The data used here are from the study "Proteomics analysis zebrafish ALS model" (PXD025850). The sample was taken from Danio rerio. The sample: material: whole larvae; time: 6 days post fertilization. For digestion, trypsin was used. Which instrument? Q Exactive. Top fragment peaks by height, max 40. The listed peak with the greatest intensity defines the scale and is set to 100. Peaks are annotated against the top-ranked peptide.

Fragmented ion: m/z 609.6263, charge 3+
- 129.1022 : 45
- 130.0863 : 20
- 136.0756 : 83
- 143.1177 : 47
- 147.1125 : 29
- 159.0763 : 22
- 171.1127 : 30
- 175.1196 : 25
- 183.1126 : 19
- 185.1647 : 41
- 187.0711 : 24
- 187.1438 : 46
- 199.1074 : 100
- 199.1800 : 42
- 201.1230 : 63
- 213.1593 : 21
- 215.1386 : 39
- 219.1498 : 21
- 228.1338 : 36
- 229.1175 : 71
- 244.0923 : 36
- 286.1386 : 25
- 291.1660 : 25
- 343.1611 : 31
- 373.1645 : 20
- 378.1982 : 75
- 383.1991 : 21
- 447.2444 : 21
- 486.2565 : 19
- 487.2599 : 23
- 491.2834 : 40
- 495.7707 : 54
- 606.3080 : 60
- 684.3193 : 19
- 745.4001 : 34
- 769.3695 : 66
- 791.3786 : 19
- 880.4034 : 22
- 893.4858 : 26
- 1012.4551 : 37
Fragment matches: y1 (147.1125), y3 (291.1660), y4 (378.1982), y5 (491.2834), y6 (606.3080), y7 (769.3695), y9 (1012.4551), b2 (229.1175), b3 (286.1386), y1-H2O (129.1022), y1-NH3 (130.0863), y8-NH3 (880.4034), b7-H2O (684.3193), a2 (201.1230), int(EG-CO) (159.0763), int(EG) (187.0711), int(TL-CO) (187.1438), int(TL) (215.1386), int(DQ) (244.0923), imm. Y (136.0756)
Peptide candidates:
1) VEGESVTLDQYDISGSK, 99%
PTMs: none
Mass error: -0.6 ppm
Share of listed intensity explained: 57%
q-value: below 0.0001
Organism: Danio rerio
Stretches of unproven order: V1-E2, E4-L8, D9-Q10, G15-S16